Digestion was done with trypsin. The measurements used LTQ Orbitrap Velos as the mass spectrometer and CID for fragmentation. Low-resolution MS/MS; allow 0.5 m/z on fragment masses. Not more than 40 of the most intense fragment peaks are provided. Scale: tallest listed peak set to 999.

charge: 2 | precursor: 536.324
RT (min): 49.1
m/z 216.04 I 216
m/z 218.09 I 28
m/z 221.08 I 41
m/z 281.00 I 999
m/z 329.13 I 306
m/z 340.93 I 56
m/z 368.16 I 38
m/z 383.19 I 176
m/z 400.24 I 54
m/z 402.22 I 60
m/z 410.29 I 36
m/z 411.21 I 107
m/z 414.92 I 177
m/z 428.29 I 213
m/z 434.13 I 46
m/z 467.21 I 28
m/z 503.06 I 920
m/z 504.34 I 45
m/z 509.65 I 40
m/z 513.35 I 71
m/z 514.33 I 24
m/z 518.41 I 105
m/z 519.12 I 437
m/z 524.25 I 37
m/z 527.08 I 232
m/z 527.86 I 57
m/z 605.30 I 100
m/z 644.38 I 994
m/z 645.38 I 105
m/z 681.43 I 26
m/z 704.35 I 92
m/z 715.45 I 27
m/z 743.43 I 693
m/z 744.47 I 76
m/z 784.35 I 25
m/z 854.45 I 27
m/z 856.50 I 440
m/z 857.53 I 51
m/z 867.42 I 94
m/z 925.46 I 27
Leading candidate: TNLVIEAIAK (99%)
PTMs: none
Chemical formula: C48H86N12O15
Calculated mass: 1070.6336 Da
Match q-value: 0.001
Neutral mass: 1070.633 Da
Order not fixed by the main ion series: T1-N2, I5-E6, A7-I8
Fragment matches: 216.04 b(2), 218.09 y(2), 329.13 b(3), 400.24 a(4), 402.22 y(4), 410.29 b(4)-H2O, 411.21 b(4)-NH3, 428.29 b(4), 524.25 b(5)-NH3, 527.08 prec-H2O²⁺, 644.38 y(6), 645.38 y(6) 13C, 743.43 y(7), 744.47 y(7) 13C, 854.45 b(8), 856.50 y(8), 857.53 y(8) 13C, 925.46 b(9)